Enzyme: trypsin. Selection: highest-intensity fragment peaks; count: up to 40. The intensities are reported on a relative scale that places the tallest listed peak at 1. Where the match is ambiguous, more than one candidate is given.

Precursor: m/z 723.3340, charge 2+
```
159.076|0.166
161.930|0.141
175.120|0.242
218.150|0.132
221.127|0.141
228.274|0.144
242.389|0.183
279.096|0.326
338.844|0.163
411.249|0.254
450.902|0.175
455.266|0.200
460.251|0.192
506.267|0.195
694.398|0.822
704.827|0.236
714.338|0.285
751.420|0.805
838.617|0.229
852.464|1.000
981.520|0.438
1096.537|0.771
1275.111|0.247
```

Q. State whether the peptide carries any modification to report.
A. No, none.

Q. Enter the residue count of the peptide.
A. 13 residues long.

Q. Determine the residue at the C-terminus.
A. Arginine (R).

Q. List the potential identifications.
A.
1. ADYDETGPSVVHR | confident, 99%

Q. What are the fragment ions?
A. 852.464 y8, 694.398 y6, 751.420 y7, 1096.537 y10, 981.520 y9, 279.096 internal-DY, 714.338 prec-H2O(2+), 411.249 y3, 175.120 y1, 159.076 a2

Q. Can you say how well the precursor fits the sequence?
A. The calculated m/z is 723.3364, so the error is -3.3 ppm.

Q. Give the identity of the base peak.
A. m/z 852.464 is labelled y8, which refers to the last 8 residues (TGPSVVHR), charge 1+.

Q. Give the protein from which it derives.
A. Actin-related protein 7 (ARP7, Q8L4Y5), residues 348 to 360 (shared; other genes: 1).

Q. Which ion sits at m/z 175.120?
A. m/z 175.120 is y1: the last residue (R), charge 1+.